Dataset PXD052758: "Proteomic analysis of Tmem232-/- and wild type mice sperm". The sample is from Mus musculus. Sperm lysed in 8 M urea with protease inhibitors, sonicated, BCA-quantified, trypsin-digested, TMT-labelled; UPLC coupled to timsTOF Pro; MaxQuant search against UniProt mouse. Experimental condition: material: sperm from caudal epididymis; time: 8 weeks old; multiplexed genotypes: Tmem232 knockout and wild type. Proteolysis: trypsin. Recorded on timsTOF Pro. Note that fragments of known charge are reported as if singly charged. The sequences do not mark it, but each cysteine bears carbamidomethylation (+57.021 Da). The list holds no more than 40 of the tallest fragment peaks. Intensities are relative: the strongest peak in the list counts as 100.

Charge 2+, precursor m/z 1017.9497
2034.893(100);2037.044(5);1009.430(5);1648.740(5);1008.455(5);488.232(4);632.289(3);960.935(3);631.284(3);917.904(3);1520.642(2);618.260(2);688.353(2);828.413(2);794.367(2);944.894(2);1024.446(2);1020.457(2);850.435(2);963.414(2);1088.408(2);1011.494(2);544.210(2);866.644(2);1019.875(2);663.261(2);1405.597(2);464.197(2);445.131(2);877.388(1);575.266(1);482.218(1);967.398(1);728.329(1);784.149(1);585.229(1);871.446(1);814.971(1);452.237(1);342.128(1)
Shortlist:
1. NSWKDPALCCDLSPEDK	0.90
Formula: C85H131N23O31S2
Error: +1.3 ppm
Backbone bonds with an ion: 8 of 16
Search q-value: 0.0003
Neutral mass: 2033.885 Da
Peak identities: 488.232 (y4); 575.266 (y5); 631.284 (b5); 688.353 (y6); 728.329 (b6); 944.894 (b16(2+)); 960.935 (y16(2+)); 963.414 (y8); 1009.430 (p-NH3(2+)); 2034.893 (p)